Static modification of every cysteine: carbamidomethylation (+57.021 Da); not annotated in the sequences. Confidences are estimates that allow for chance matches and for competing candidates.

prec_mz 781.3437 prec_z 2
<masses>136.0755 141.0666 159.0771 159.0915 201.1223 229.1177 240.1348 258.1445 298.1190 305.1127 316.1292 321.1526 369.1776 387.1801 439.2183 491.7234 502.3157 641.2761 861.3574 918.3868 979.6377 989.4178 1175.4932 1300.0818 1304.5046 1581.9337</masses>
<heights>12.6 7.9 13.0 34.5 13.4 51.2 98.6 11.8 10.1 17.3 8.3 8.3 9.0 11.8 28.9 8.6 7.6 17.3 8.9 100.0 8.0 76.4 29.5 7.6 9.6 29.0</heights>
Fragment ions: y3 (439.2183) | y5 (641.2761) | y7 (861.3574) | y8 (918.3868) | y9 (989.4178) | y10 (1175.4932) | b2 (159.0771) | b3 (258.1445) | b4 (387.1801) | b2-H2O (141.0666) | b3-H2O (240.1348) | b4-H2O (369.1776) | TV internal (201.1223) | VE internal (229.1177) | EW-H2O internal (298.1190) | EW internal (316.1292) | Imm-Y (136.0755) | Imm-W (159.0915)
Best hit: GTVEWAGGYSDYEK
Probability: 99%
Mods: none | Chemical formula: C70H96N16O25 | Calculated mass: 1560.6733 Da | Matched intensity: 85% | Bonds covered: 8 of 13 | Stretches of unproven order: G1-T2, G8-Y9, S10-D11, Y12-K14

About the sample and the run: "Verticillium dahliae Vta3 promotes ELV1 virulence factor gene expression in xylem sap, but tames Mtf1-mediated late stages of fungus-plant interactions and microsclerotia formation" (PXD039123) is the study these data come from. The material is from Verticillium dahliae JR2. Sample conditions: strain: JR2; material: mycelium; medium: potato dextrose medium; time: 5 days growth; extract: GFP-Trap pull-down eluate. Cleavage enzyme: trypsin. Instrument used: Q Exactive HF. Multiply charged fragments may be listed at their singly charged m/z, since the data were charge-deconvoluted.